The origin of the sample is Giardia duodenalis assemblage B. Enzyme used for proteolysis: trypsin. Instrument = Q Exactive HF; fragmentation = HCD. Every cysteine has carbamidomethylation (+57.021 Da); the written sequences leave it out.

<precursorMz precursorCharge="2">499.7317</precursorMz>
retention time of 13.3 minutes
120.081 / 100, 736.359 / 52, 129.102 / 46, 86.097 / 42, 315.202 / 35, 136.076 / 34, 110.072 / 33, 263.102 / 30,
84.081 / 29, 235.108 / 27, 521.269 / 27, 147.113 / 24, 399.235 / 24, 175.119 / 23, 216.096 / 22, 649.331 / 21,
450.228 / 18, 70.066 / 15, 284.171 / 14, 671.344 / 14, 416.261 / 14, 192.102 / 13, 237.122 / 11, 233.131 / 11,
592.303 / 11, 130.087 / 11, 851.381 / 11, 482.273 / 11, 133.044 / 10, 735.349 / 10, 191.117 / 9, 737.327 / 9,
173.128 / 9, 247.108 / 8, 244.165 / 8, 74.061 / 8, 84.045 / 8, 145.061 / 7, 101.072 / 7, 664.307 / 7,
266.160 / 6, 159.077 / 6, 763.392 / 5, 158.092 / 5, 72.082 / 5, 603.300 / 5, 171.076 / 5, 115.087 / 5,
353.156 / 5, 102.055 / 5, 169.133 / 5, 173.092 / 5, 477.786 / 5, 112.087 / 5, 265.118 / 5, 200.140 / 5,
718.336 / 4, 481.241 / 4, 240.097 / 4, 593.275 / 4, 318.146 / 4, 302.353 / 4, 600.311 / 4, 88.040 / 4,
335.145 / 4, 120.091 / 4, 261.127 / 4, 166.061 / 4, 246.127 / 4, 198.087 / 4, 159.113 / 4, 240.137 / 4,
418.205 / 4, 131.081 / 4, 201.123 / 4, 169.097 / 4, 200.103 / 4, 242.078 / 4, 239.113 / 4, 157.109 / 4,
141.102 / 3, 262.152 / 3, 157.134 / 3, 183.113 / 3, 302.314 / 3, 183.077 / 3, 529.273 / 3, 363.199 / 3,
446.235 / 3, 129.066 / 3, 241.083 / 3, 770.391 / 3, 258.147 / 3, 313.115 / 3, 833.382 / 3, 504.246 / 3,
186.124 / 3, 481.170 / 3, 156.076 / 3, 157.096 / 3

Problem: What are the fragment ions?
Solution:
| m/z | ion |
|---|---|
| 175.12 | y1 |
| 262.15 | y2 |
| 363.20 | y3 |
| 450.23 | y4 |
| 521.27 | y5 |
| 592.30 | y6 |
| 649.33 | y7 |
| 736.36 | y8 |
| 851.38 | y9 |
| 263.10 | b2 |
| 157.11 | y1-H2O |
| 158.09 | y1-NH3 |
| 504.25 | y5-NH3 |
| 718.34 | y8-H2O |
| 833.38 | y9-H2O |
| 235.11 | a2 |
| 198.09 | int SGA-H2O |
| 200.10 | int GAA |
| 216.10 | int SGA |
| 74.06 | immonium T |
| 88.04 | immonium D |
| 112.09 | immonium R-NH3 |
| 120.08 | immonium F |

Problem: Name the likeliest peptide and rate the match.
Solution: FDSGAASTSR
P(correct): 0.99
Likely interfering peptide: YTAAM(ox)EAAR/2 at m/z 500.23, with b2 265.12, y4 446.24, y5 593.28, y6 664.31, y7 735.35